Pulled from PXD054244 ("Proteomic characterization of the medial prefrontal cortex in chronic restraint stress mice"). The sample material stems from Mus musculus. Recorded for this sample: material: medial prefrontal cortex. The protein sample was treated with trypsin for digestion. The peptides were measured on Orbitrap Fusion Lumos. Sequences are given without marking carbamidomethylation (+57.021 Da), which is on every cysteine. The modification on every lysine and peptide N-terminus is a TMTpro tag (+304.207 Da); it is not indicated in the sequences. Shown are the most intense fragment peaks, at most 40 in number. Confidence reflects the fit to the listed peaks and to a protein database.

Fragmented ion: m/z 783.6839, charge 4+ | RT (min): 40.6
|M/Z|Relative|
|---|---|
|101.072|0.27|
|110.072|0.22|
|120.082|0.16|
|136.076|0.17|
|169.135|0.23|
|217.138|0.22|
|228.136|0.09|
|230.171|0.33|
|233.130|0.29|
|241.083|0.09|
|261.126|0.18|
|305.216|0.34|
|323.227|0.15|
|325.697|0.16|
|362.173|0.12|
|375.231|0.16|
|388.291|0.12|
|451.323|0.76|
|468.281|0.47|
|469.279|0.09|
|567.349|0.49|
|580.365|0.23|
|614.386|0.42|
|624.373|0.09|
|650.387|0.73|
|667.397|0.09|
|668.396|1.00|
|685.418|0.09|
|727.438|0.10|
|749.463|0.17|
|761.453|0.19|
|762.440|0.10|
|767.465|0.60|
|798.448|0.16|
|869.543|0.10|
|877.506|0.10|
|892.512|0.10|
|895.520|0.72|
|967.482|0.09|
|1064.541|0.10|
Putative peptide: YVTVQPYTSQSKDEIGFEK (probable)
Modifications: only the fixed ones | Chemical formula: C124[13C]21H226N26[15N]6O43 | Mass error: +1.8 ppm | From protein: SH3 and PX domain-containing protein 2A (Sh3pxd2a, O89032) | Organism: Mus musculus
Labelled peaks: b3 668.396, y1 451.323, b3-H2O 650.387, b5 895.520, b4 767.465, b2 567.349, b1 468.281, whole tag 305.216, int(PY-CO) 233.130, Q immonium 101.072, y2 580.365, int(PY) 261.126, Y immonium 136.076, b4-H2O 749.463, F immonium 120.082, int(PYT) 362.173, b5-H2O 877.506, y3 727.438, int(VQ) 228.136